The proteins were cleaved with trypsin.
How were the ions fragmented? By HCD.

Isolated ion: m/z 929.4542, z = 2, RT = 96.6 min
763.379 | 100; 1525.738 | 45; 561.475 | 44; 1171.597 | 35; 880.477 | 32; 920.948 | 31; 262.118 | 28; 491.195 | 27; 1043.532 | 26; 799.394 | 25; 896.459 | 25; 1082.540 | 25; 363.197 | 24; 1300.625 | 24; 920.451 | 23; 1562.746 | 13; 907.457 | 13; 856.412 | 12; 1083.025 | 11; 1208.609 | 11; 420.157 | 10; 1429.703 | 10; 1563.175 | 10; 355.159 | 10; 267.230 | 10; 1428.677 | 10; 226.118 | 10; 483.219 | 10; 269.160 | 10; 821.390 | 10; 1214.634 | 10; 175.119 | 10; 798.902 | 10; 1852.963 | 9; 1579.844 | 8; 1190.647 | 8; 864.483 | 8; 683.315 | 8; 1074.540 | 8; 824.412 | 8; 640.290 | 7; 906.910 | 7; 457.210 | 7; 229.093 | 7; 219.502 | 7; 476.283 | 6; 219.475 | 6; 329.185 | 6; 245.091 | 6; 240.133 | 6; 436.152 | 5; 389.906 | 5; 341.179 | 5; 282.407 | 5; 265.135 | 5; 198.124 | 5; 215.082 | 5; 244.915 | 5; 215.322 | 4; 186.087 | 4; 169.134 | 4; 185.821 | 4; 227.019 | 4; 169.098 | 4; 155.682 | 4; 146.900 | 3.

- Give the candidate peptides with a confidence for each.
  FNAPGAQ[+0.9840]QFC[+57.0215]FLLSTR 98%

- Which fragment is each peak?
  175.119,y1
363.197,y3
476.283,y4
896.459,y7
1043.532,y8
1171.597,y9
1300.625,y10
1428.677,y12
1525.738,y13
763.379,y13++
798.902,y14++
262.118,b2
245.091,b2-NH3
920.451,prec-H2O++
920.948,prec-NH3++
169.098,int(AP)
186.087,int(NA)
226.118,int(APG)
355.159,int(PGAQ[+0.9840])
483.219,int(PGAQ[+0.9840]Q)

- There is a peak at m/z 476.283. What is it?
  m/z 476.283 is due to y4, that is, the last 4 residues (LSTR), charge 1+.

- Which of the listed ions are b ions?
  b2.